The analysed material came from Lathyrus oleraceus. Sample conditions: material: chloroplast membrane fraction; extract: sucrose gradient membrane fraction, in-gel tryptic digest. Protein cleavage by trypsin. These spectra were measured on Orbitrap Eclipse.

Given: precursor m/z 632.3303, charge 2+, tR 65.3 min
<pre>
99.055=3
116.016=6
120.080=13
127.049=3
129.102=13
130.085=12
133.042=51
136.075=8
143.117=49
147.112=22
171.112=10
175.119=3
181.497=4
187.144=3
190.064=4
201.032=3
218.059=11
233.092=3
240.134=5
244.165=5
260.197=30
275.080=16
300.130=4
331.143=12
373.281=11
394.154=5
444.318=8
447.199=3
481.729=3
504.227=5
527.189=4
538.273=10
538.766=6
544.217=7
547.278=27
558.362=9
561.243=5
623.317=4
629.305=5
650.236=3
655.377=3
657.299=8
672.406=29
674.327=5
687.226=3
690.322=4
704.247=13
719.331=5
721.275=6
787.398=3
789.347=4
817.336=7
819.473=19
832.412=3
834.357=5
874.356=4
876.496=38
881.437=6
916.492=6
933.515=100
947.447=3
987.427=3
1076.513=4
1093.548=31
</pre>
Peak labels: imm(F) (120.080); y1-H2O (129.102); y1-NH3 (130.085); imm(C(cam)) (133.042); a2 (143.117); y1 (147.112); b2 (171.112); internal-C[Carbamidomethyl]G-CO (190.064); internal-C[Carbamidomethyl]G (218.059); y2 (260.197); internal-C[Carbamidomethyl]GG (275.080); internal-NNA (300.130); b3 (331.143); y3 (373.281); y4 (444.318); internal-FNNA (447.199); y10-NH3 2+ (538.766); y10 2+ (547.278); y5 (558.362); y6-NH3 (655.377); y6 (672.406); y7 (819.473); b9-NH3 (874.356); y8 (876.496); y9-NH3 (916.492); y9 (933.515); b10-NH3 (987.427); y10-NH3 (1076.513); y10 (1093.548)
Candidate sequences:
1. GLC[Carbamidomethyl]GGFNNAILK 99%
Modified residues: carbamidomethylation on C3
Molecular formula: C55H90N16O16S
Monoisotopic mass: 1262.6441 Da
Precursor mass error: +1.5 ppm
Explained intensity: 76%
Residues the ladder does not order: G1-L2